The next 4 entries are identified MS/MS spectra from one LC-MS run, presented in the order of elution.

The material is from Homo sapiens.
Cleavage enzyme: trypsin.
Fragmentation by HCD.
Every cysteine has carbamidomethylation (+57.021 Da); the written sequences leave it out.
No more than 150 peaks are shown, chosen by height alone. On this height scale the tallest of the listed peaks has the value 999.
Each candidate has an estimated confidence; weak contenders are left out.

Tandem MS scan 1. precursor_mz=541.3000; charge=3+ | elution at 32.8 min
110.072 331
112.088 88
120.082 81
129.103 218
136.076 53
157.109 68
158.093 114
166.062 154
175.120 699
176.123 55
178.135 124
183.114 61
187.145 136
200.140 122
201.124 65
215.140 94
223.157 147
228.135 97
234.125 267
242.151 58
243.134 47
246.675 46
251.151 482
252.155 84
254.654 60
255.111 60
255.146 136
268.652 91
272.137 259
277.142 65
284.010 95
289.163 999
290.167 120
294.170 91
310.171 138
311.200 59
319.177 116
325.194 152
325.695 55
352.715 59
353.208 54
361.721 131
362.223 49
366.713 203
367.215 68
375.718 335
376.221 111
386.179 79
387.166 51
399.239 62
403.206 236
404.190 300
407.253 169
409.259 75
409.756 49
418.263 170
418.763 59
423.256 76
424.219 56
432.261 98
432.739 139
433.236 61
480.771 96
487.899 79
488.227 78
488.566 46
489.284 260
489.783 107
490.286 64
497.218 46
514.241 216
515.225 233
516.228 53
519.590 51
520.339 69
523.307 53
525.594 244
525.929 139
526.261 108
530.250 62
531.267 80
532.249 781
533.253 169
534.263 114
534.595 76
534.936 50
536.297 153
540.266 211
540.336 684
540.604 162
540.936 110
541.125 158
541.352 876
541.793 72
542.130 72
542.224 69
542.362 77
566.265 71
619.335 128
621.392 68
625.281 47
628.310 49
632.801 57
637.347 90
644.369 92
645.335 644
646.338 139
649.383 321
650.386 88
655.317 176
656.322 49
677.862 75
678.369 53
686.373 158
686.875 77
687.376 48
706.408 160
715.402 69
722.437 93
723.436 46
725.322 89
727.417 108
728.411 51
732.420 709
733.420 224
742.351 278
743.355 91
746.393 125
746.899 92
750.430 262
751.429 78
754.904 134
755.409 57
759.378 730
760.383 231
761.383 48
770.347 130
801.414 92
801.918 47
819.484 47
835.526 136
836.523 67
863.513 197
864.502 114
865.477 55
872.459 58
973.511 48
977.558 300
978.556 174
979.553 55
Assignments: y1+ 175.120; y2+ 289.163; y3+ 404.190; y4+ 532.249; y5+ 645.335; y6+ 759.378; y7+ 872.459; y8+ 973.511; y11++ 686.373; y12++ 754.904; b2+ 251.151; b3+ 407.253; b4+ 520.339; b5+ 649.383; b5++ 325.194; b6+ 750.430; b6++ 375.718; b7+ 863.513; b7++ 432.261; b8+ 977.558; b8++ 489.284; y1-H2O+ 157.109; y1-NH3+ 158.093; y2-NH3+ 272.137; y3-H2O+ 386.179; y3-NH3+ 387.166; y4-H2O+ 514.241; y4-NH3+ 515.225; y5-NH3+ 628.310; y6-NH3+ 742.351; y11-NH3++ 677.862; y12-NH3++ 746.393; b6-H2O+ 732.420; b6-H2O++ 366.713; b7-H2O++ 423.256; b8-NH3++ 480.771; a2+ 223.157; a6+ 722.437; internal-TL-CO 187.145; internal-LN-CO 200.140; internal-TL 215.140; internal-LN 228.135; internal-LQ 242.151; internal-LE 243.134; internal-HR 294.170; internal-RLE 399.239; internal-HRLE 536.297; imm. H 110.072; imm. R-NH3 112.088; y1+ isotope 176.123; b2+ isotope 252.155; y2+ isotope 290.167; b5++ isotope 325.695; b6-H2O++ isotope 367.215; b6++ isotope 376.221; b8++ isotope 489.783; b8++ 2nd isotope 490.286; y4-NH3+ isotope 516.228; y4+ isotope 533.253; y5+ isotope 646.338; b5+ isotope 650.386; y11-NH3++ isotope 678.369; y11++ isotope 686.875; y11++ 2nd isotope 687.376; a6+ isotope 723.436; b6-H2O+ isotope 733.420; y6-NH3+ isotope 743.355; y12-NH3++ isotope 746.899; b6+ isotope 751.429; y12++ isotope 755.409; y6+ isotope 760.383; y6+ 2nd isotope 761.383; b8+ isotope 978.556; b8+ 2nd isotope 979.553
Interpretation: LHRLETLNLQN(+0.98)NR
ID confidence: 0.95
Close rivals: none in contention
Mods: deamidation on N11
Calculated monoisotopic mass: 1620.8696 Da
Precursor mass error: +5.3 ppm
Intensity explained: 61%

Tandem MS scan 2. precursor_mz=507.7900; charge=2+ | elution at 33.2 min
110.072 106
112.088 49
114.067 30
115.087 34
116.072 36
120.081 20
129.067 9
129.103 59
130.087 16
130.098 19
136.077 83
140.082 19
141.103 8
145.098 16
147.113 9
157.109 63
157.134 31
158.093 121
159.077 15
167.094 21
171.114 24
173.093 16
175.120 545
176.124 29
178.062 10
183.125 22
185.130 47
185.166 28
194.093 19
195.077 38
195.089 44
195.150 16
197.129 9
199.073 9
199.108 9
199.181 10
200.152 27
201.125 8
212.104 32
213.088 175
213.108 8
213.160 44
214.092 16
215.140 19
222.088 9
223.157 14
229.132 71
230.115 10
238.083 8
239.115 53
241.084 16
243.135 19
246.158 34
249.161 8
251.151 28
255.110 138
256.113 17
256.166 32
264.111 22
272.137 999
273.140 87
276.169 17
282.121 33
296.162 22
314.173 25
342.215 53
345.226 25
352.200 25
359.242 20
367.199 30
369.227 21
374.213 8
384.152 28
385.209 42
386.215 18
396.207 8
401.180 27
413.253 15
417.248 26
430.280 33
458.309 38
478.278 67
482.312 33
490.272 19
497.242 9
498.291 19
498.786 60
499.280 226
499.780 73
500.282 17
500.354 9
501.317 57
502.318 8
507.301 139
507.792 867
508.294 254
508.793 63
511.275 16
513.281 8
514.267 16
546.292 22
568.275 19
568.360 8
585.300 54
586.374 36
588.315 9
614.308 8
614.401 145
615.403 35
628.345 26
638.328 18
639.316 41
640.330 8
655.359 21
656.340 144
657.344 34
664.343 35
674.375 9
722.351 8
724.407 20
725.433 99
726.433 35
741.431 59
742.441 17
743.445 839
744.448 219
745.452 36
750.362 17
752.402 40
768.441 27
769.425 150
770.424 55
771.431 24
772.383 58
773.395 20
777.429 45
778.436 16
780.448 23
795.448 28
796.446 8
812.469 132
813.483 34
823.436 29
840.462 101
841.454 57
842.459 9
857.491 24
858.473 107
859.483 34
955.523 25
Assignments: y1+ 175.120; y2+ 246.158; y3+ 359.242; y4+ 430.280; y5+ 501.317; y6+ 614.401; y7+ 743.445; y8+ 858.473; b2+ 272.137; b3+ 401.180; b4+ 514.267; b5+ 585.300; b6+ 656.340; b7+ 769.425; b8+ 840.462; y1-H2O+ 157.109; y1-NH3+ 158.093; y2-NH3+ 229.132; y3-NH3+ 342.215; y4-NH3+ 413.253; y7-H2O+ 725.433; y8-NH3+ 841.454; b2-NH3+ 255.110; b3-NH3+ 384.152; b4-NH3+ 497.242; b5-NH3+ 568.275; b6-H2O+ 638.328; b6-NH3+ 639.316; b7-NH3+ 752.402; b8-NH3+ 823.436; a6+ 628.345; a7+ 741.431; a8+ 812.469; precursor-H2O++ 498.786; precursor-NH3++ 499.280; precursor++ 507.792; internal-LA-CO 157.134; internal-LA 185.130; internal-EL-CO 215.140; internal-EL 243.135; internal-LAA 256.166; internal-ELA-H2O 296.162; internal-ELA 314.173; internal-ELAA 385.209; imm. R-NH3 112.088; y1+ isotope 176.124; b2-NH3+ isotope 256.113; b2+ isotope 273.140; internal-ELAA isotope 386.215; precursor-NH3++ isotope 499.780; precursor-NH3++ 2nd isotope 500.282; y5+ isotope 502.318; precursor++ isotope 508.294; precursor++ 2nd isotope 508.793; y6+ isotope 615.403; b6+ isotope 657.344; y7-H2O+ isotope 726.433; y7+ isotope 744.448; y7+ 2nd isotope 745.452; b7+ isotope 770.424; b7+ 2nd isotope 771.431; y8-NH3+ isotope 842.459; y8+ isotope 859.483
Interpretation: RN(+0.98)ELAALAR
ID confidence: 0.99
Close rivals: none in contention
Mods: deamidation on N2
Calculated monoisotopic mass: 1013.5618 Da
Precursor mass error: +3.6 ppm
Intensity explained: 75%

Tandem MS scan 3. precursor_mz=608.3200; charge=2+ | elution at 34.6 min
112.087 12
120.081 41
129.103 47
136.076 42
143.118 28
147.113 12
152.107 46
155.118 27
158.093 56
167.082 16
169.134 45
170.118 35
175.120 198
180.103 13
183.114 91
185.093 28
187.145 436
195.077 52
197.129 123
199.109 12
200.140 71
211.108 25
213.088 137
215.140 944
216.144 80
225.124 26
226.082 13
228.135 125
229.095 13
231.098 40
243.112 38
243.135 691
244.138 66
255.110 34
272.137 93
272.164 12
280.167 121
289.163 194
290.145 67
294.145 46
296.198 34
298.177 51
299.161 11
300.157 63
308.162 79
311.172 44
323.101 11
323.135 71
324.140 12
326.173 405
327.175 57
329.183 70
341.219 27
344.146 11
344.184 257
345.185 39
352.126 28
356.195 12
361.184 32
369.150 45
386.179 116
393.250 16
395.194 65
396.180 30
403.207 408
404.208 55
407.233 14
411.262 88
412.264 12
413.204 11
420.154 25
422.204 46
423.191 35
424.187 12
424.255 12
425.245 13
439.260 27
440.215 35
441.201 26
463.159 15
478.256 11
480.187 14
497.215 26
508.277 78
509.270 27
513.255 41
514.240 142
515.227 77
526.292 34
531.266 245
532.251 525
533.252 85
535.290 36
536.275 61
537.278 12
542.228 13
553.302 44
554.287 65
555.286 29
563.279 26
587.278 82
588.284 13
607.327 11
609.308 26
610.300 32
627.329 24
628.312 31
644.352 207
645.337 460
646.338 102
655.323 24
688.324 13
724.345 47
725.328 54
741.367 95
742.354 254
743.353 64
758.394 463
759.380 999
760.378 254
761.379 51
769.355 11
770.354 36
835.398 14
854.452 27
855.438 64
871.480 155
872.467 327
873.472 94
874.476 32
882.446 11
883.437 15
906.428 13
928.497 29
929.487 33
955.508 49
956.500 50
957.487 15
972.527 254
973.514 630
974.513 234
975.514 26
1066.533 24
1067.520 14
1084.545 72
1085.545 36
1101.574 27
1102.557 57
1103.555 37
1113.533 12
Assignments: y1+ 175.120; y2+ 289.163; y3+ 403.207; y4+ 532.251; y5+ 645.337; y6+ 759.380; y7+ 872.467; y8+ 973.514; y9+ 1102.557; b2+ 243.135; b3+ 344.184; y1-NH3+ 158.093; y2-NH3+ 272.137; y3-NH3+ 386.179; y4-H2O+ 514.240; y4-NH3+ 515.227; y5-NH3+ 628.312; y6-NH3+ 742.354; y7-NH3+ 855.438; y8-H2O+ 955.508; y8-H2O++ 478.256; y9-H2O+ 1084.545; b2-H2O+ 225.124; b3-H2O+ 326.173; b4-H2O+ 439.260; b5-H2O+ 553.302; b5-NH3+ 554.287; a2+ 215.140; internal-LN-CO 200.140; internal-ET-H2O 213.088; internal-LN 228.135; internal-NN 229.095; internal-ET 231.098; internal-TLN-H2O 311.172; internal-TLN 329.183; internal-LNL 341.219; imm. R-NH3 112.087; a2+ isotope 216.144; b2+ isotope 244.138; b3-H2O+ isotope 327.175; b3+ isotope 345.185; y3+ isotope 404.208; y4+ isotope 533.252; b5-NH3+ isotope 555.286; y5+ isotope 646.338; y6-NH3+ isotope 743.353; y6+ isotope 760.378; y6+ 2nd isotope 761.379; y7+ isotope 873.472; y7+ 2nd isotope 874.476; y8+ isotope 974.513; y8+ 2nd isotope 975.514; y9-H2O+ isotope 1085.545; y9+ isotope 1103.555
Interpretation: LETLNLQ(+0.98)NNR
ID confidence: 0.95
Close rivals: none in contention
Mods: deamidation on Q7
Calculated monoisotopic mass: 1214.6255 Da
Precursor mass error: -0.1 ppm
Intensity explained: 65%

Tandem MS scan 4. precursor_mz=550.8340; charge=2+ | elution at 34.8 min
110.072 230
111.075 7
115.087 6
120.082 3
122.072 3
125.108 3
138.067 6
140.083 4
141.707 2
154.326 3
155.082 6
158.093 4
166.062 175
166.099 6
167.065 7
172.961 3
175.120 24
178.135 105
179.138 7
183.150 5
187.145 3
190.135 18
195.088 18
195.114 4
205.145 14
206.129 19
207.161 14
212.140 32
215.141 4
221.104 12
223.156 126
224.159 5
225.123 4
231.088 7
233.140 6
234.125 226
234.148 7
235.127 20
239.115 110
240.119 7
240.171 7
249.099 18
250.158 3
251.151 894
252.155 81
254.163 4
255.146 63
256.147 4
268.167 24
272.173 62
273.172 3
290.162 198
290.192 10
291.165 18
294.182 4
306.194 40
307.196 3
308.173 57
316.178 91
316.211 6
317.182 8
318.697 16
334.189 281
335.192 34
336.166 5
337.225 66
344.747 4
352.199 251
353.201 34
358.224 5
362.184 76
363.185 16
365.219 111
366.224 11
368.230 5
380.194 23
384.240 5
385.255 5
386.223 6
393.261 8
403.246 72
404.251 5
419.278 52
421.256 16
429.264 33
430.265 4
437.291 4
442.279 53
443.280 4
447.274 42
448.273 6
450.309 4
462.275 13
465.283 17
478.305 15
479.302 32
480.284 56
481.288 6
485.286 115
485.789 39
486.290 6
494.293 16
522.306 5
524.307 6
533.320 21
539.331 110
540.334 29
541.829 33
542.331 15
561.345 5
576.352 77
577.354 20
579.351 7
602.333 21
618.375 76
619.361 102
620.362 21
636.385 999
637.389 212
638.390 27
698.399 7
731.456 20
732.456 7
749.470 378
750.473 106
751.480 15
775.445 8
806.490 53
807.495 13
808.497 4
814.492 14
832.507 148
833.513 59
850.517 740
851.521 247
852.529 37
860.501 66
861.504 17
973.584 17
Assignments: y1+ 175.120; y2+ 272.173; y3+ 385.255; y4+ 442.279; y5+ 539.331; y6+ 636.385; y6++ 318.697; y7+ 749.470; y8+ 850.517; y9++ 494.293; b2+ 251.151; b3+ 352.199; b4+ 465.283; y1-NH3+ 158.093; y2-H2O+ 254.163; y2-NH3+ 255.146; y3-NH3+ 368.230; y5-NH3+ 522.306; y6-NH3+ 619.361; y8-H2O+ 832.507; y9-H2O++ 485.286; b2-H2O+ 233.140; b3-H2O+ 334.189; b4-H2O+ 447.274; b7-H2O+ 698.399; a2+ 223.156; a4+ 437.291; precursor-H2O++ 541.829; internal-PG 155.082; internal-TL-CO 187.145; internal-PP 195.114; internal-TL 215.141; internal-HT-H2O 221.104; internal-HT 239.115; internal-PGL 268.167; internal-LPPG 365.219; internal-PPGLP 462.275; imm. H 110.072; imm. H isotope 111.075; a2+ isotope 224.159; internal-HT isotope 240.119; b2+ isotope 252.155; y2-NH3+ isotope 256.147; b3-H2O+ isotope 335.192; b3+ isotope 353.201; internal-LPPG isotope 366.224; y4+ isotope 443.280; b4-H2O+ isotope 448.273; y9-H2O++ isotope 485.789; y9-H2O++ 2nd isotope 486.290; y5+ isotope 540.334; precursor-H2O++ isotope 542.331; y6-NH3+ isotope 620.362; y6+ isotope 637.389; y6+ 2nd isotope 638.390; y7+ isotope 750.473; y7+ 2nd isotope 751.480; y8-H2O+ isotope 833.513; y8+ isotope 851.521; y8+ 2nd isotope 852.529
Interpretation: LHTLPPGLPR
ID confidence: 0.99
Close rivals: none in contention
Mods: none
Calculated monoisotopic mass: 1099.6502 Da
Precursor mass error: +2.9 ppm
Intensity explained: 74%